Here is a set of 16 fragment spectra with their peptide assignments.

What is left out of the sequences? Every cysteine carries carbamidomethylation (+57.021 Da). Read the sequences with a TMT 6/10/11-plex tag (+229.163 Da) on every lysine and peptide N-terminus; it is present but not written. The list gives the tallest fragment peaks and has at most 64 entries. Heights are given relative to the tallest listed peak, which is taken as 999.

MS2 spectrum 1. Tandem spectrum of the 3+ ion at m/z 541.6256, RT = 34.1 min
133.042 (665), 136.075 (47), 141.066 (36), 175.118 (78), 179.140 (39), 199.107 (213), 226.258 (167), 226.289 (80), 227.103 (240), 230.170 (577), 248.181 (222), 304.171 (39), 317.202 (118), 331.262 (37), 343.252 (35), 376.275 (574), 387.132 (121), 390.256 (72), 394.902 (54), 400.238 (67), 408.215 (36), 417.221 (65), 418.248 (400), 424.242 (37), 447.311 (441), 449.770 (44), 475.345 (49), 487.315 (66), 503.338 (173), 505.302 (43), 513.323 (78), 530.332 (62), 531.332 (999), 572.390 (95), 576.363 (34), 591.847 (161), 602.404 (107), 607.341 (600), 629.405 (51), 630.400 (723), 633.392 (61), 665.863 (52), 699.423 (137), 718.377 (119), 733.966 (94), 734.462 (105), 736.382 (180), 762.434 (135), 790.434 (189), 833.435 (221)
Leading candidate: STLVCPECAK
ID confidence: very strong, 99%
Modifications: only the fixed ones
Neutral mass: 1621.855 Da
Matched peaks: 133.04: C(cam) immonium, 199.11: int PE-CO, 227.10: int PE, 230.17: cleaved tag, 304.17: y(3)(2+), 317.20: b(1), 376.28: y(1), 387.13: int CPE, 390.26: a(2), 400.24: b(2)-H2O, 408.22: y(5)-H2O(2+), 417.22: y(5)(2+), 418.25: b(2), 447.31: y(2), 503.34: a(3), 513.32: b(3)-H2O, 531.33: b(3), 602.40: a(4), 607.34: y(3), 630.40: b(4), 718.38: y(4)-H2O, 736.38: y(4), 762.43: a(5), 790.43: b(5), 833.44: y(5)

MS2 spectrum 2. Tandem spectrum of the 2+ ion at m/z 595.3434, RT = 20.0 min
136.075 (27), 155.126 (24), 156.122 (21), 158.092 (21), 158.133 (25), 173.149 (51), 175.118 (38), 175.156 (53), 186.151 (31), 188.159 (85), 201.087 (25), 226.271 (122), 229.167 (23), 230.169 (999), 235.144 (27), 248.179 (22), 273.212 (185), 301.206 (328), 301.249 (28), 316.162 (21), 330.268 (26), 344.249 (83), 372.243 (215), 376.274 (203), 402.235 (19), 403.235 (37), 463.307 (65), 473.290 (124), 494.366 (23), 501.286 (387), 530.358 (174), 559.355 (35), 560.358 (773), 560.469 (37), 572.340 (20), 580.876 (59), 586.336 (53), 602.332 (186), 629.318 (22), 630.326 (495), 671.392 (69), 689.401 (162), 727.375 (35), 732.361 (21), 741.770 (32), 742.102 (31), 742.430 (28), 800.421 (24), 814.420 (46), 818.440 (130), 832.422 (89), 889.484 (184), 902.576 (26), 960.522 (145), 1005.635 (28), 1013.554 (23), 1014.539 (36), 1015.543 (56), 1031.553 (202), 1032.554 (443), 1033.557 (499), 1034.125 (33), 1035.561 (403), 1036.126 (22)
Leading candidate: AAEEPSK
ID confidence: very strong, 99%
Modifications: only the fixed ones
Neutral mass: 1188.672 Da
Matched peaks: 201.09: int AE, 230.17: cleaved tag, 273.21: a(1), 301.21: b(1), 344.25: a(2), 372.24: b(2), 376.27: y(1), 463.31: y(2), 473.29: a(3), 501.29: b(3), 560.36: y(3), 586.34: p-H2O(2+), 602.33: a(4), 630.33: b(4), 671.39: y(4)-H2O, 689.40: y(4), 727.38: b(5), 818.44: y(5), 889.48: y(6)

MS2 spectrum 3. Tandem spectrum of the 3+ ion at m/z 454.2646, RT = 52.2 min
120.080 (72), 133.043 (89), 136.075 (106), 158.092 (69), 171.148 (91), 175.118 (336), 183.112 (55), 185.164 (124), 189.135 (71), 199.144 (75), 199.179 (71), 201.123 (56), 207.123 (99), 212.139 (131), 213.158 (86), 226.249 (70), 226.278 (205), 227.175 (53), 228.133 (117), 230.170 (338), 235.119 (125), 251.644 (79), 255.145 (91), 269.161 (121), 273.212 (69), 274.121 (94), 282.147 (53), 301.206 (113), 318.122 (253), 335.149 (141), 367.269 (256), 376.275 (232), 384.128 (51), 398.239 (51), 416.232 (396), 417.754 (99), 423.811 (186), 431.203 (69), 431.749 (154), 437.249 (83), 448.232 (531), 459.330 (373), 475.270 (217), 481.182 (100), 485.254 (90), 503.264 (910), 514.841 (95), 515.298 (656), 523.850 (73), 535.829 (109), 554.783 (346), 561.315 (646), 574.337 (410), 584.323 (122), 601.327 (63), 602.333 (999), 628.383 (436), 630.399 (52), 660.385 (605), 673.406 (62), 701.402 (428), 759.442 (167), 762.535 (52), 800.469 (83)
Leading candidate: ADSVVVLLCR
ID confidence: very strong, 99%
Modifications: only the fixed ones
Neutral mass: 1359.772 Da
Matched peaks: 133.04: C(cam) immonium, 158.09: y(1)-NH3, 171.15: int VV-CO, 175.12: y(1), 185.16: int VL-CO, 199.14: int VV, 199.18: int LL-CO, 213.16: int VL, 227.18: int LL, 230.17: cleaved tag, 273.21: a(1), 274.12: int LC, 301.21: b(1), 318.12: y(2)-NH3, 335.15: y(2), 416.23: b(2), 431.20: y(3)-NH3, 448.23: y(3), 475.27: a(3), 485.25: b(3)-H2O, 503.26: b(3), 561.32: y(4), 574.34: a(4), 584.32: b(4)-H2O, 602.33: b(4), 660.39: y(5), 673.41: a(5), 701.40: b(5), 800.47: b(6)

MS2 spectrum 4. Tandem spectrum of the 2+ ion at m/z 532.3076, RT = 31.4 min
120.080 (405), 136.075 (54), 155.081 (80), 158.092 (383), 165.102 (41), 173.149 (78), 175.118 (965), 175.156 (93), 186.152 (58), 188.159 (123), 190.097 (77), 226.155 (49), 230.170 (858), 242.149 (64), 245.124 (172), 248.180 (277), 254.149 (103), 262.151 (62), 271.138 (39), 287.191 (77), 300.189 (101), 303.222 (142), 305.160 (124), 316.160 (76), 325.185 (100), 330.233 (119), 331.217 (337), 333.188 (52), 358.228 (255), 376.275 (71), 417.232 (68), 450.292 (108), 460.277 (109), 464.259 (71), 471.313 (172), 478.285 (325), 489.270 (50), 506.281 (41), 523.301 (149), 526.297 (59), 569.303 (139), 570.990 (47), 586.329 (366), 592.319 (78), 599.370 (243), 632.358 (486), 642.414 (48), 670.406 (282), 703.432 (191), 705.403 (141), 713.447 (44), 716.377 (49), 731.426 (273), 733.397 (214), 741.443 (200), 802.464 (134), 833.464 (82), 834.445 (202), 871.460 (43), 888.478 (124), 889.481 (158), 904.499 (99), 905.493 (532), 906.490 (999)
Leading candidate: TFPGVASR
ID confidence: very strong, 99%
Modifications: only the fixed ones
Neutral mass: 1062.601 Da
Matched peaks: 120.08: F immonium, 155.08: int PG, 158.09: y(1)-NH3, 175.12: y(1), 230.17: cleaved tag, 245.12: y(2)-NH3, 254.15: int PGV, 262.15: y(2), 303.22: a(1), 316.16: y(3)-NH3, 325.19: int PGVA, 331.22: b(1), 333.19: y(3), 450.29: a(2), 460.28: b(2)-H2O, 478.29: b(2), 523.30: p-H2O(2+), 569.30: y(6)-NH3, 586.33: y(6), 632.36: b(4), 703.43: a(5), 716.38: y(7)-NH3, 731.43: b(5), 733.40: y(7), 802.46: b(6)

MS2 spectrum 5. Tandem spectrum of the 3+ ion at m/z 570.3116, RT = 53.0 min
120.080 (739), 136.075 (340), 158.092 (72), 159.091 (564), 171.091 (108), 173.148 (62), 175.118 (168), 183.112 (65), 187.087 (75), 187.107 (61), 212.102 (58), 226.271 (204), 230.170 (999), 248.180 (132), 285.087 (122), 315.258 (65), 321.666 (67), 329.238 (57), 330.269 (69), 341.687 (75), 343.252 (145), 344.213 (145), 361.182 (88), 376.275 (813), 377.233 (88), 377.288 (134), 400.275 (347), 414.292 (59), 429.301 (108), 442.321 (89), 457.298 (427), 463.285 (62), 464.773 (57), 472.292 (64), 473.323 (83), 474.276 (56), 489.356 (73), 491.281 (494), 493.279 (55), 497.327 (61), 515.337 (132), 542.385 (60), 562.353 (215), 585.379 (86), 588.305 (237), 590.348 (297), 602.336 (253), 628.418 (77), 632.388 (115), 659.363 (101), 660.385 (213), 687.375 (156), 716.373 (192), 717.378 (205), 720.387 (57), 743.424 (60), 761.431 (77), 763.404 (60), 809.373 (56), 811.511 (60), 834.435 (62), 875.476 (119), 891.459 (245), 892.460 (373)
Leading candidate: IGPYTNFVNIGER
ID confidence: very strong, 99%
Modifications: only the fixed ones
Neutral mass: 1707.913 Da
Matched peaks: 120.08: F immonium, 136.08: Y immonium, 158.09: y(1)-NH3, 175.12: y(1), 230.17: cleaved tag, 315.26: a(1), 343.25: b(1), 361.18: y(3), 400.28: b(2), 497.33: b(3), 588.31: y(5), 660.39: b(4), 687.38: y(6), 743.42: b(5)-H2O, 761.43: b(5), 834.44: y(7), 875.48: b(6)

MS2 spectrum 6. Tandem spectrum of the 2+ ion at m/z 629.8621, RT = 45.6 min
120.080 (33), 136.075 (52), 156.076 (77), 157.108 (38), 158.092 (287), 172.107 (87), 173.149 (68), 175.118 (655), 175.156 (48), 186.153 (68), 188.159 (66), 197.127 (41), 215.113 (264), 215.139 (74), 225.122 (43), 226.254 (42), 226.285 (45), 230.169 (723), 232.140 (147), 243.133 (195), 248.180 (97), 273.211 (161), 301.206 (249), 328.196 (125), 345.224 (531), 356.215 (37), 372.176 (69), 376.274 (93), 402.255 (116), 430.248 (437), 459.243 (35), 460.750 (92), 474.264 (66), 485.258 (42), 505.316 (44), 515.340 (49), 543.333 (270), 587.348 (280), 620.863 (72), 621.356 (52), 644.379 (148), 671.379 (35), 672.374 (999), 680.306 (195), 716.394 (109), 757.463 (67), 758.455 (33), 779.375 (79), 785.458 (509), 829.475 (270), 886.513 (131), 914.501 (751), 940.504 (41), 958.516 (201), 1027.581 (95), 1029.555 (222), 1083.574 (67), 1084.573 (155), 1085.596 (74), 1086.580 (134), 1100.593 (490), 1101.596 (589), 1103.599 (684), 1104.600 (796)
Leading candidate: AELELELGR
ID confidence: very strong, 99%
Modifications: only the fixed ones
Neutral mass: 1257.710 Da
Matched peaks: 157.11: y(1)-H2O, 158.09: y(1)-NH3, 175.12: y(1), 215.11: y(2)-NH3, 215.14: int EL-CO, 225.12: int EL-H2O, 230.17: cleaved tag, 232.14: y(2), 243.13: int EL, 273.21: a(1), 301.21: b(1), 328.20: y(3)-NH3, 345.22: y(3), 356.22: int LEL, 372.18: int ELE, 402.26: a(2), 430.25: b(2), 474.26: y(4), 485.26: int ELEL, 515.34: a(3), 543.33: b(3), 587.35: y(5), 620.86: p-H2O(2+), 644.38: a(4), 672.37: b(4), 716.39: y(6), 757.46: a(5), 785.46: b(5), 829.48: y(7), 914.50: b(6), 940.50: y(8)-H2O, 958.52: y(8), 1027.58: b(7)

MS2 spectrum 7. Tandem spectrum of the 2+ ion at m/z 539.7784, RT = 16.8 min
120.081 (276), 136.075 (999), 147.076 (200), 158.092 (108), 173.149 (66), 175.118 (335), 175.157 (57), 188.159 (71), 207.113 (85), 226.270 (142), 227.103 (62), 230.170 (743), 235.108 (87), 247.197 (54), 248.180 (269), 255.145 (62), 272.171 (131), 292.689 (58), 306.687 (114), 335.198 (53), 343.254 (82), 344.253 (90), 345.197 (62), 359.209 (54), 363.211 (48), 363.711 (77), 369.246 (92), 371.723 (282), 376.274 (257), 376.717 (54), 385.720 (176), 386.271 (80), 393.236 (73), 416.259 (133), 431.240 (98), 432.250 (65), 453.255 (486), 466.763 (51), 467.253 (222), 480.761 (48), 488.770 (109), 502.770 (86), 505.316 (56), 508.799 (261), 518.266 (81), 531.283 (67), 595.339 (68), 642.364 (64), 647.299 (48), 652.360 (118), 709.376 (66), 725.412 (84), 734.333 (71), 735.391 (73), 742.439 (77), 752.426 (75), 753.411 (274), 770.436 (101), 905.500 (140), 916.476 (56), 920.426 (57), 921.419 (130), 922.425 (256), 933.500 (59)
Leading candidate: CQESLGR
ID confidence: strong, 85%
Close rivals: something unlisted [very weak, 15%]
Modifications: only the fixed ones
Neutral mass: 1077.542 Da
Matched peaks: 158.09: y(1)-NH3, 175.12: y(1), 230.17: cleaved tag, 432.25: y(4), 518.27: b(2), 647.30: b(3), 734.33: b(4)

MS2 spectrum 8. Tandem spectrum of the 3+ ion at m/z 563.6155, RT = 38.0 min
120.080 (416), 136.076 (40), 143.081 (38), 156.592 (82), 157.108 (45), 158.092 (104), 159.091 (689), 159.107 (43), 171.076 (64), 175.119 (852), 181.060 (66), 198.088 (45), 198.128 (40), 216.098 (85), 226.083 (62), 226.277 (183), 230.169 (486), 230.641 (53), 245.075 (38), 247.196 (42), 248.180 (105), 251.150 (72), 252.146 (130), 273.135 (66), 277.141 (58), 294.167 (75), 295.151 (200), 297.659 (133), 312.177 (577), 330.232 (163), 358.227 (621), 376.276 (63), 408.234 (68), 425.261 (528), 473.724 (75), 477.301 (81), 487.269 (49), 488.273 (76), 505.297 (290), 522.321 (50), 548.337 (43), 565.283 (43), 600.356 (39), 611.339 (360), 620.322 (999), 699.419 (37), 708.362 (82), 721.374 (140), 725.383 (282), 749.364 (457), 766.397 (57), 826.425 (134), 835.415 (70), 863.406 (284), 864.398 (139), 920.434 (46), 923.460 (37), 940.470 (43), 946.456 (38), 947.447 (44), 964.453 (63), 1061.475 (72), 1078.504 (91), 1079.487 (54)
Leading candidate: QFDENTNWLHR
ID confidence: very strong, 99%
Modifications: only the fixed ones
Neutral mass: 1687.825 Da
Matched peaks: 120.08: F immonium, 156.59: y(2)(2+), 157.11: y(1)-H2O, 158.09: y(1)-NH3, 159.09: W immonium, 175.12: y(1), 198.09: int NT-H2O, 216.10: int NT, 230.17: cleaved tag, 245.08: int DE, 251.15: int LH, 294.17: y(2)-H2O, 295.15: y(2)-NH3, 297.66: y(4)-NH3(2+), 312.18: y(2), 330.23: a(1), 358.23: b(1), 408.23: y(3)-NH3, 425.26: y(3), 477.30: a(2), 488.27: b(2)-NH3, 505.30: b(2), 611.34: y(4), 620.32: b(3), 708.36: y(5)-NH3, 721.37: a(4), 725.38: y(5), 749.36: b(4), 826.43: y(6), 835.42: a(5), 863.41: b(5), 940.47: y(7), 964.45: b(6), 1061.48: b(7)-NH3, 1078.50: b(7)

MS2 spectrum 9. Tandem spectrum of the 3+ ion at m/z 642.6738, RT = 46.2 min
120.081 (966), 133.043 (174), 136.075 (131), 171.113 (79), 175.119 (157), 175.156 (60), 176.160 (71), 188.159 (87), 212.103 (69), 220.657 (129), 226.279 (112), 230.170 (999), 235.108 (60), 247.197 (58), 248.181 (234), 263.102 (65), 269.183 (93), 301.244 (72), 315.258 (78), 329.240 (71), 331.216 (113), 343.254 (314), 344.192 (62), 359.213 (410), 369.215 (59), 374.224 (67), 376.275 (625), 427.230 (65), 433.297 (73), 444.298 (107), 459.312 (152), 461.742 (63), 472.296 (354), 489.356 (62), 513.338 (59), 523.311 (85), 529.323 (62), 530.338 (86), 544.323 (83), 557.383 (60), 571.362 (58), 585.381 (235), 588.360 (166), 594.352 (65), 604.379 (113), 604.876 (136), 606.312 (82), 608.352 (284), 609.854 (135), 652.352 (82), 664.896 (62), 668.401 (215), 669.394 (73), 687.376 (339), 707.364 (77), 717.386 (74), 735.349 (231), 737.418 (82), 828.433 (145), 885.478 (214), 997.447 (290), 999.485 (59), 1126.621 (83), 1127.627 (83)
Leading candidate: LPPMCVNPTPGGTISR
ID confidence: strong, 90%
Modifications: only the fixed ones
Neutral mass: 1925.000 Da
Matched peaks: 133.04: C(cam) immonium, 175.12: y(1), 230.17: cleaved tag, 315.26: a(1), 343.25: b(1), 344.19: y(7)(2+), 668.40: b(4), 687.38: y(7), 735.35: y(14)-NH3(2+), 828.43: b(5), 885.48: y(9)

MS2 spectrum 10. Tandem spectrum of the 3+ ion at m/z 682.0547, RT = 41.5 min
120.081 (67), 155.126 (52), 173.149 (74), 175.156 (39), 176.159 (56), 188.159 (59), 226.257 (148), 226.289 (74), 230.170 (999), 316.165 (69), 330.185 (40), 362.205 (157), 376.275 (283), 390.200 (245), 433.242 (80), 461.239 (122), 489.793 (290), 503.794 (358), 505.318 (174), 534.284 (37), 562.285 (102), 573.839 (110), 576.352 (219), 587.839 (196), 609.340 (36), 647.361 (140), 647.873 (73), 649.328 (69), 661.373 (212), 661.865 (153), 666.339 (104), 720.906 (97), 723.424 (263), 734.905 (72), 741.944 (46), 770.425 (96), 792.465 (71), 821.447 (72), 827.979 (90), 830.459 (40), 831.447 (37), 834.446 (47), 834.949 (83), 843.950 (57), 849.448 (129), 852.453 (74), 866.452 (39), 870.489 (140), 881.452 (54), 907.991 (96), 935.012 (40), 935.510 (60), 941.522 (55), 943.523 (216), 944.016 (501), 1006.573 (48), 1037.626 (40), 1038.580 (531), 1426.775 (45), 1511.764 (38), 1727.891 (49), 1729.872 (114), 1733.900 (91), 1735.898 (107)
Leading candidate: CATSKPAFFAEK
ID confidence: very strong, 99%
Modifications: only the fixed ones
Neutral mass: 2043.142 Da
Matched peaks: 120.08: F immonium, 230.17: cleaved tag, 316.17: int PAF, 362.21: a(1), 376.28: y(1), 390.20: b(1), 433.24: a(2), 461.24: b(2), 503.79: b(5)(2+), 505.32: y(2), 534.28: a(3), 562.29: b(3), 576.35: y(3), 587.84: b(7)(2+), 649.33: b(4), 661.37: b(8)(2+), 723.42: y(4), 734.91: b(9)(2+), 741.94: y(9)(2+), 770.43: b(10)(2+), 792.47: y(10)(2+), 827.98: y(11)(2+), 834.95: b(11)(2+), 870.49: y(5), 941.52: y(6), 1006.57: b(5), 1038.58: y(7)

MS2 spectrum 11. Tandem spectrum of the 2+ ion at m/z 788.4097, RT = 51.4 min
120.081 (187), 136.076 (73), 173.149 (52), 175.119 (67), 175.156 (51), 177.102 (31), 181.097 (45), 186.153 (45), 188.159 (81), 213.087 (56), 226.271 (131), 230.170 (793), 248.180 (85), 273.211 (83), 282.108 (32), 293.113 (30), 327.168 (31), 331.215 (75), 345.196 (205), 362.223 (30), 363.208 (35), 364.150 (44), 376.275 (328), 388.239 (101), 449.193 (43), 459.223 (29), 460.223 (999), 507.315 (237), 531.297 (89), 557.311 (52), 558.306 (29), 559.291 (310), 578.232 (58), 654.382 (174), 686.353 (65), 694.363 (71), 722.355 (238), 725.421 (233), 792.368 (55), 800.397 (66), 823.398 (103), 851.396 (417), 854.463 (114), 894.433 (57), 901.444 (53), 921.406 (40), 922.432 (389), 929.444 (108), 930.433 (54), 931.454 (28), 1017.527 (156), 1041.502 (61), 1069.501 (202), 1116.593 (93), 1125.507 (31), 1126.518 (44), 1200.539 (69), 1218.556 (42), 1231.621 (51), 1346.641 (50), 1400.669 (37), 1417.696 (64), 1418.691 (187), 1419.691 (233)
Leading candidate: DDVYEAFMK
ID confidence: very strong, 99%
Modifications: only the fixed ones
Neutral mass: 1574.805 Da
Matched peaks: 120.08: F immonium, 136.08: Y immonium, 230.17: cleaved tag, 293.11: int YE, 345.20: b(1), 364.15: int YEA, 376.28: y(1), 460.22: b(2), 507.32: y(2), 531.30: a(3), 559.29: b(3), 654.38: y(3), 694.36: a(4), 722.36: b(4), 725.42: y(4), 823.40: a(5), 851.40: b(5), 854.46: y(5), 894.43: a(6), 922.43: b(6), 1017.53: y(6), 1041.50: a(7), 1069.50: b(7), 1116.59: y(7), 1200.54: b(8), 1231.62: y(8)

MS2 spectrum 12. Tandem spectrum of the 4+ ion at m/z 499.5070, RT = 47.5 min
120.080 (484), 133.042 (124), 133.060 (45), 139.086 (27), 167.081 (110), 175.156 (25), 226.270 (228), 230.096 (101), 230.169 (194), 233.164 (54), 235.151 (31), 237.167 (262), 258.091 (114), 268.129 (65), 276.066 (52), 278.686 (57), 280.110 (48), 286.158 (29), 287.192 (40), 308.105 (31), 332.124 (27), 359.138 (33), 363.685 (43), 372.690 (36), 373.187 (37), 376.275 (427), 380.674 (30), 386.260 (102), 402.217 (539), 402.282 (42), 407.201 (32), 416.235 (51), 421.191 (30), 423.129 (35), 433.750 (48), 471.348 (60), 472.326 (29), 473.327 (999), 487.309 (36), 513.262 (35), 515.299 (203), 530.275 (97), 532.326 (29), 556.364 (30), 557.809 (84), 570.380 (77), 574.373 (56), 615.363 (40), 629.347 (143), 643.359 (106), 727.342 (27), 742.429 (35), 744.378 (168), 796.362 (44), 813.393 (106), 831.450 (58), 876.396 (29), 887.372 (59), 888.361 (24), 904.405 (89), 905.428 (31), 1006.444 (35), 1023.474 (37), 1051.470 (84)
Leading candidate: GDLNDCFIPCTPK
ID confidence: very strong, 99%
Modifications: only the fixed ones
Neutral mass: 1993.999 Da
Matched peaks: 120.08: F immonium, 133.04: C(cam) immonium, 230.10: int PC-CO, 230.17: cleaved tag, 237.17: y(2)(2+), 258.09: int PC, 276.07: int DC, 278.69: y(3)-H2O(2+), 280.11: int CF-CO, 287.19: b(1), 308.11: int CF, 359.14: int PCT, 376.28: y(1), 402.22: b(2), 416.24: y(5)(2+), 421.19: int CFI, 423.13: int DCF, 473.33: y(2), 487.31: a(3), 515.30: b(3), 556.36: y(3)-H2O, 574.37: y(3), 629.35: b(4), 727.34: b(5)-NH3, 744.38: b(5), 831.45: y(5), 887.37: b(6)-NH3, 904.41: b(6), 1023.47: a(7), 1051.47: b(7)

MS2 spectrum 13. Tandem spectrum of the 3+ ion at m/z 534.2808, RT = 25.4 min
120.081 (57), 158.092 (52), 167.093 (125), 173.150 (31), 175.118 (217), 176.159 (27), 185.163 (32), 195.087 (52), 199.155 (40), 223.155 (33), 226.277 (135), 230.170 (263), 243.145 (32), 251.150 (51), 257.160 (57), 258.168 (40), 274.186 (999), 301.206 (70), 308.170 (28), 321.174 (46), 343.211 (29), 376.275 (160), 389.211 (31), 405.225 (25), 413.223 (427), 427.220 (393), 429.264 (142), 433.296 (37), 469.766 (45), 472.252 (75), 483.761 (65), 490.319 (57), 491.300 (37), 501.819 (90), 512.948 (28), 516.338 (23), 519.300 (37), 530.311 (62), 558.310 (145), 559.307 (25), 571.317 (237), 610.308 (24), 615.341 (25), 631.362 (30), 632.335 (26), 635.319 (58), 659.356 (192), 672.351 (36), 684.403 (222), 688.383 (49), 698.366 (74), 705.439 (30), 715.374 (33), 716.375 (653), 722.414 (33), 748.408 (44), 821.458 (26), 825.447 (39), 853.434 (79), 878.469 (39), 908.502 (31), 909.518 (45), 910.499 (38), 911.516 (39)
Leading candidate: AQETGHLVM[Oxidation]DVR
ID confidence: very strong, 99%
Modifications: oxidation on M9
Neutral mass: 1599.821 Da
Matched peaks: 158.09: y(1)-NH3, 167.09: int GH-CO, 175.12: y(1), 195.09: int GH, 223.16: int HL-CO, 230.17: cleaved tag, 251.15: int HL, 257.16: y(2)-NH3, 274.19: y(2), 301.21: b(1), 308.17: int GHL, 389.21: y(3), 427.22: b(6)(2+), 429.26: b(2), 472.25: y(4)-CH4SO, 483.76: b(7)(2+), 512.95: p-CH4SO(3+), 530.31: a(3), 558.31: b(3), 571.32: y(5)-CH4SO, 631.36: a(4), 635.32: y(5), 659.36: b(4), 684.40: y(6)-CH4SO, 688.38: a(5), 698.37: b(5)-H2O, 716.38: b(5), 748.41: y(6), 821.46: y(7)-CH4SO, 853.43: b(6)

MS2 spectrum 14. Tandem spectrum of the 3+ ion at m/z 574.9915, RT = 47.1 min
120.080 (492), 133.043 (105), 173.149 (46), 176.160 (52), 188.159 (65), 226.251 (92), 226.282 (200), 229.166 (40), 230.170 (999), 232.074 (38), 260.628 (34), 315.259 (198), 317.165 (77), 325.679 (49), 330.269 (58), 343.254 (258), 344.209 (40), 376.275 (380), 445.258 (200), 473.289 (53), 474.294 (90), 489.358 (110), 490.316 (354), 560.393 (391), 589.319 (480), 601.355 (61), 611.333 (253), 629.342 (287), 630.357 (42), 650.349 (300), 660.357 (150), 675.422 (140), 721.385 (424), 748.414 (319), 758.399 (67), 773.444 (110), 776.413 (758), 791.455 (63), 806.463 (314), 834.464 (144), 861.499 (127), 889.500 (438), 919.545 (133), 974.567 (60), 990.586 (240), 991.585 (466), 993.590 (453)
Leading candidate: NTPSFLIACNK
ID confidence: very strong, 99%
Modifications: only the fixed ones
Neutral mass: 1721.953 Da
Matched peaks: 120.08: F immonium, 133.04: C(cam) immonium, 230.17: cleaved tag, 232.07: int AC, 317.17: y(3)-NH3(2+), 325.68: y(3)(2+), 344.21: b(1), 376.28: y(1), 445.26: b(2), 473.29: y(2)-NH3, 490.32: y(2), 611.33: b(4)-H2O, 629.34: b(4), 650.35: y(3), 721.39: y(4), 748.41: a(5), 758.40: b(5)-H2O, 776.41: b(5), 834.46: y(5), 861.50: a(6), 889.50: b(6)

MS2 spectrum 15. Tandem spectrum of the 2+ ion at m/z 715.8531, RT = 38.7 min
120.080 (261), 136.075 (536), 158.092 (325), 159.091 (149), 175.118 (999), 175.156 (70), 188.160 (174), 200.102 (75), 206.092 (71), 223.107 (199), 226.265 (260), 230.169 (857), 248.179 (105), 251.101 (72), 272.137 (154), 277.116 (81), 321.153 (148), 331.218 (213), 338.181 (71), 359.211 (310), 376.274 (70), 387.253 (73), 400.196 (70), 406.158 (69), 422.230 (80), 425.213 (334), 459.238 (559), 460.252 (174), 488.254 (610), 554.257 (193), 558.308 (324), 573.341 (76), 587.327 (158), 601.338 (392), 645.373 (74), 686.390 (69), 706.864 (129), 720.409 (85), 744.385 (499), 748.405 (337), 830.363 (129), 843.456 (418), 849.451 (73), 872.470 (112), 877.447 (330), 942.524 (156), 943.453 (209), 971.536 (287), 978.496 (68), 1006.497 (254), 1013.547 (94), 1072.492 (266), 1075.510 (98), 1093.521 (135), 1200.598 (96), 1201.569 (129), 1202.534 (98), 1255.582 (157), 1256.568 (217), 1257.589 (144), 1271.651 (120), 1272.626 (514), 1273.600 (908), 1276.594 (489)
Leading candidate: EEIFEESYR
ID confidence: very strong, 99%
Modifications: only the fixed ones
Neutral mass: 1429.692 Da
Matched peaks: 120.08: F immonium, 136.08: Y immonium, 158.09: y(1)-NH3, 175.12: y(1), 223.11: int SY-CO, 230.17: cleaved tag, 251.10: int SY, 277.12: int FE, 321.15: y(2)-NH3, 331.22: a(1), 338.18: y(2), 359.21: b(1), 406.16: int FEE, 425.21: y(3), 488.25: b(2), 554.26: y(4), 573.34: a(3), 601.34: b(3), 720.41: a(4), 748.41: b(4), 830.36: y(6), 849.45: a(5), 877.45: b(5), 943.45: y(7), 978.50: a(6), 1006.50: b(6), 1072.49: y(8), 1075.51: b(7)-H2O, 1093.52: b(7)

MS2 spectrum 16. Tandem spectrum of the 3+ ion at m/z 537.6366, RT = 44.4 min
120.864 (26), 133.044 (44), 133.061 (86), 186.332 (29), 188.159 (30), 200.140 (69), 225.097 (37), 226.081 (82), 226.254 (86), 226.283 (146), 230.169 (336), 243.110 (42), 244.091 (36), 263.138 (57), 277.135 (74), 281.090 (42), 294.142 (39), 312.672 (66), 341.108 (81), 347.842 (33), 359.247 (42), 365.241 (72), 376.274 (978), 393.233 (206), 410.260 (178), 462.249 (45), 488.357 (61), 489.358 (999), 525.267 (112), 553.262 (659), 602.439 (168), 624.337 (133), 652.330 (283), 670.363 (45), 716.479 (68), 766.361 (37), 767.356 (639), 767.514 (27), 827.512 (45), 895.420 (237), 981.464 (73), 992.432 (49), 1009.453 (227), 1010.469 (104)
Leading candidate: YCVDQNLLK
ID confidence: very strong, 99%
Modifications: only the fixed ones
Neutral mass: 1609.888 Da
Matched peaks: 133.04: C(cam) immonium, 230.17: cleaved tag, 243.11: int QN, 244.09: int DQ, 359.25: y(1)-NH3, 365.24: a(1), 376.27: y(1), 393.23: b(1), 489.36: y(2), 525.27: a(2), 553.26: b(2), 602.44: y(3), 624.34: a(3), 652.33: b(3), 716.48: y(4), 767.36: b(4), 827.51: y(5)-NH3, 895.42: b(5), 981.46: a(6), 992.43: b(6)-NH3, 1009.45: b(6)

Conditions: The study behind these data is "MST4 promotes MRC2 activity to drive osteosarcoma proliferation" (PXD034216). Material from Homo sapiens was analysed. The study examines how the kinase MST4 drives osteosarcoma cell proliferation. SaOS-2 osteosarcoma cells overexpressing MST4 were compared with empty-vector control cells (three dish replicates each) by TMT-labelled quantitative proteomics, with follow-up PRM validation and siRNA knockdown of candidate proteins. The sample: strain: SaOS-2; material: osteosarcoma cells; tmt mix: MST4 overexpression and empty vector control, three replicates each. Cleaved with trypsin. Fragmentation by HCD; spectra measured on Orbitrap Fusion.